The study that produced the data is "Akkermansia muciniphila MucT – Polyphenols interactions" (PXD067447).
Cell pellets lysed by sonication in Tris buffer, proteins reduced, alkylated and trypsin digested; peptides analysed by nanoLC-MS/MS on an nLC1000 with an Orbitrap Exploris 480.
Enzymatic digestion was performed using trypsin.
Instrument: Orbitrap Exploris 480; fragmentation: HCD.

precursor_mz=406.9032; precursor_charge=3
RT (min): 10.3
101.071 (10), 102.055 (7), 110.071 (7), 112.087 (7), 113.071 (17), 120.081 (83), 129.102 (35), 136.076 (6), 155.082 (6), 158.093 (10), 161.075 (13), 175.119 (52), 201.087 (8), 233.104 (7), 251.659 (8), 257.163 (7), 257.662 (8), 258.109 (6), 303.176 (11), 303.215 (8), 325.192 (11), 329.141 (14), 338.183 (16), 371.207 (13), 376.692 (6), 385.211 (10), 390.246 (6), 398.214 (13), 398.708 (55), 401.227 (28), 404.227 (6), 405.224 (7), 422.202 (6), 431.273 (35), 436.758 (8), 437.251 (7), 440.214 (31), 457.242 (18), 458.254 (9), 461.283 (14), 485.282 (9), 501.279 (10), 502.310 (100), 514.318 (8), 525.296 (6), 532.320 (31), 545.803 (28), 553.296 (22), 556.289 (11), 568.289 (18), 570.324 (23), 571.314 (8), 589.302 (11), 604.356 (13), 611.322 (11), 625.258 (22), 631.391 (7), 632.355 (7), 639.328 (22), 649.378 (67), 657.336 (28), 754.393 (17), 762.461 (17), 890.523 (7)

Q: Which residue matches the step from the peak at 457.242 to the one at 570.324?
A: Taking the difference yields 113.082, in agreement with leucine or isoleucine (L/I), residue mass 113.084.

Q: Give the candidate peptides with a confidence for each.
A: KAEQLFAQKR - secure, 99%

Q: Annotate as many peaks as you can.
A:
175.119  y_1+
303.215  y_2+
431.273  y_3+
502.310  y_4+
251.659  y_4++
649.378  y_5+
325.192  y_5++
762.461  y_6+
890.523  y_7+
545.803  y_9++
457.242  b_4+
570.324  b_5+
158.093  y_1-NH3+
485.282  y_4-NH3+
632.355  y_5-NH3+
437.251  y_7-NH3++
501.279  y_8-H2O++
440.214  b_4-NH3+
553.296  b_5-NH3+
401.227  precursor-NH3+++
201.087  internal-AE
257.163  internal-QK
258.109  internal-EQ
101.071  imm(Q)
102.055  imm(E)
112.087  imm(R-NH3)
120.081  imm(F)

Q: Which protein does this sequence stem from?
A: TPR repeat-containing protein (Amuc_0316, B2UMV2), residues 53 to 62.

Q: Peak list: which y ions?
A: y1, y2, y3, y4, y5, y6, y7 and y9.